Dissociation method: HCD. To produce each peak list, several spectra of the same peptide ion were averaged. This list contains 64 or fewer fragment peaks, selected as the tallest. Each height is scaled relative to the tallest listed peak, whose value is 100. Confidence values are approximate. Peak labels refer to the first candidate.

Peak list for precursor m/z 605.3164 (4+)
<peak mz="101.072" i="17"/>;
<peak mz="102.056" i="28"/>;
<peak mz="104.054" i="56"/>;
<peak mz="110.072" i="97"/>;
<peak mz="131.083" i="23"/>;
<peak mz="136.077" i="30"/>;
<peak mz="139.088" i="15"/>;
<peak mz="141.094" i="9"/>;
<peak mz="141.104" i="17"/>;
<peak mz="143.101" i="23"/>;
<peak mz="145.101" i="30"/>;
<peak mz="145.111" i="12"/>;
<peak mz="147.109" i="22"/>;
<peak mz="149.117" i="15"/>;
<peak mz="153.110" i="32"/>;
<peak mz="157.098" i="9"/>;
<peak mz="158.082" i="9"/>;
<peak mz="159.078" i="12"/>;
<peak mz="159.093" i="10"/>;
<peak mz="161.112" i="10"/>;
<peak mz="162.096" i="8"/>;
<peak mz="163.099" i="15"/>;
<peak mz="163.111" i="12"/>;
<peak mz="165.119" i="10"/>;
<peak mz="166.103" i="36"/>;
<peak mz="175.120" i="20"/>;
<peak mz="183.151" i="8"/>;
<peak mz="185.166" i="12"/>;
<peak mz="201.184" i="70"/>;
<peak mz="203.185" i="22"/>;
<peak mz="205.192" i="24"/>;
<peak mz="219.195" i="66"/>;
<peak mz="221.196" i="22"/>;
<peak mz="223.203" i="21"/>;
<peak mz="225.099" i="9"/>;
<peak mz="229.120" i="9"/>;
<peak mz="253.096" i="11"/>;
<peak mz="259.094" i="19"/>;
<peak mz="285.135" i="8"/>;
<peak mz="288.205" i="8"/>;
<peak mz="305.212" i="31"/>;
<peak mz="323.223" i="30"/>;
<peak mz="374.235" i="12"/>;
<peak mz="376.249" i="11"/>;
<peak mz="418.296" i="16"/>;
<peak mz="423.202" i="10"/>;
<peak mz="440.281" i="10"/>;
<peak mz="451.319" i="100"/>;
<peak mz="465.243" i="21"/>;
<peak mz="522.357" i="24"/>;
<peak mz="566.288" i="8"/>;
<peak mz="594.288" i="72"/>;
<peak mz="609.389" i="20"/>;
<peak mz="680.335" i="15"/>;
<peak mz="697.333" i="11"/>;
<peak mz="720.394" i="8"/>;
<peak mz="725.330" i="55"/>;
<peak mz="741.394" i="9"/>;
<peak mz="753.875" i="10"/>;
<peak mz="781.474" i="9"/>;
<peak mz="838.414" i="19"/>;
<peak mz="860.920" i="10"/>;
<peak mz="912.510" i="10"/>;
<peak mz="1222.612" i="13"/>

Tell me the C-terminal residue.
Lysine [K].

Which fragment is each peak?
E immonium = 102.056, M immonium = 104.054, H immonium = 110.072, whole tag = 305.212, GIDH internal = 423.202, y1 = 451.319, b1 = 465.243, y2 = 522.357, a2 = 566.288, b2 = 594.288, y3 = 609.389, b9 2+ = 680.335, a3 = 697.333, b3 = 725.330, y11 2+ = 741.394, b10 2+ = 753.875, y5 = 781.474, b4 = 838.414, b12-H2O 2+ = 860.920, y6 = 912.510, b8 = 1222.612

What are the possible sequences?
{"[iTRAQ8plex]-C[Carbamidomethyl]EMIVGIDHFMTASAK[iTRAQ8plex]": "99%"}

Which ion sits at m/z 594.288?
What appears at m/z 594.288 is b2, namely the first 2 residues (CE), charge 1+.